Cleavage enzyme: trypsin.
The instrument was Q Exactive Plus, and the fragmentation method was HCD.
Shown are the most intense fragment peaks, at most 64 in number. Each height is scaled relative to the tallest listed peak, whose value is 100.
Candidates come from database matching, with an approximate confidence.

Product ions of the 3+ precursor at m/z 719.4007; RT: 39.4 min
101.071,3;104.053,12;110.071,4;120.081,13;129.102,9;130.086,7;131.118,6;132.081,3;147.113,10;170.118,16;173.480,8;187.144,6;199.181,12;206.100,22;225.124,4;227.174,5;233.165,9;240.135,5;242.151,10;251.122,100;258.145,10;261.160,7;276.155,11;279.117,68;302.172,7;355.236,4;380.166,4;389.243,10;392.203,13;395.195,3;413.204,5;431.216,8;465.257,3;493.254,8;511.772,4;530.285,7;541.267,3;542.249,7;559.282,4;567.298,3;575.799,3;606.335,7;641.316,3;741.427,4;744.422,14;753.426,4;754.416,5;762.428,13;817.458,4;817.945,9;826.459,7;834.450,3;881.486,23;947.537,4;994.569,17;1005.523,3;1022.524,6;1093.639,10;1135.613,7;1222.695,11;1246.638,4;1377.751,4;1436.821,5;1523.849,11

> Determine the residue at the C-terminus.
K = lysine.

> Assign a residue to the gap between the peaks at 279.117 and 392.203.
The spacing of 113.086 matches leucine or isoleucine (L/I), whose residue mass is 113.084.

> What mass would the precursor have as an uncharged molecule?
2155.180 Da, i.e. (m/z − 1.00728) × 3.

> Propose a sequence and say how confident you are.
MFILQSK[+86.0368]EVIHNQLLEK
Probability correct: 0.90

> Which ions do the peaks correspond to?
y1 at 147.113, y2 at 276.155, y3 at 389.243, y6 at 744.422, y7 at 881.486, y8 at 994.569, y9 at 1093.639, y10 at 1222.695, y11 at 1436.821, y12 at 1523.849, y12++ at 762.428, y13++ at 826.459, b2 at 279.117, b3 at 392.203, y1-H2O at 129.102, y1-NH3 at 130.086, y2-H2O at 258.145, y12-H2O++ at 753.426, y13-H2O++ at 817.458, y13-NH3++ at 817.945, a2 at 251.122, int(IL-CO) at 199.181, int(IL) at 227.174, int(FI-CO) at 233.165, int(LQ) at 242.151, int(FI) at 261.160, int(SK[+86.0368]) at 302.172, int(ILQ) at 355.236, int(HNQ) at 380.166, int(SK[+86.0368]E-H2O) at 413.204, int(SK[+86.0368]E) at 431.216, int(IHNQ) at 493.254, int(SK[+86.0368]EV) at 530.285, Q immonium at 101.071, M immonium at 104.053, H immonium at 110.071, F immonium at 120.081

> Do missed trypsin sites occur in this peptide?
No, none.

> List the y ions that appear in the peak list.
y1, y2, y3, y6, y7, y8, y9, y10, y11, y12 and y13.

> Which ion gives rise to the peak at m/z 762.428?
The ion at m/z 762.428 is y12++, corresponding to the last 12 residues (SKEVIHNQLLEK), charge 2+.